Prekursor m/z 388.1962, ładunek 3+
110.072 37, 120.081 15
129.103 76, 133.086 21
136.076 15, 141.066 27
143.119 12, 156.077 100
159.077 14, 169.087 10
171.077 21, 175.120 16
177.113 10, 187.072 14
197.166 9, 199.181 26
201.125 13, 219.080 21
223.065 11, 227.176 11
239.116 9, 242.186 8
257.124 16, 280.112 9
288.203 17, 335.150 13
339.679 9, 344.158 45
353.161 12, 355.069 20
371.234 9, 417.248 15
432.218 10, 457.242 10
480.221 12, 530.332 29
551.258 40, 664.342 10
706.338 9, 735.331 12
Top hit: ADLKDYISTH
Reliability: confident, 99%
PTMs: none
Chemical formula: C51H79N13O18
Calculated monoisotopic mass: 1161.5666 Da
Precursor mass error: +0.1 ppm
Cleavages seen: 7 of 9
Species: Marchantia polymorpha
Precursor neutral mass: 1161.567 Da
Specificity: one end was not made by the enzyme
Order not fixed by the main ion series: A1-D2, D5-Y6
Fragment annotation: y1 at 156.077; y2 at 257.124; y3 at 344.158; y4 at 457.242; y6 at 735.331; y7++ at 432.218; b2 at 187.072; b6 at 706.338; y2-H2O at 239.116; a2 at 159.077; H immonium at 110.072; Y immonium at 136.076

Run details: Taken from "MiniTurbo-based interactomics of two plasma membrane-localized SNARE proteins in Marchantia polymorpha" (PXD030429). The sample originates from Marchantia polymorpha. Protease: trypsin. These are HCD spectra acquired on Q Exactive.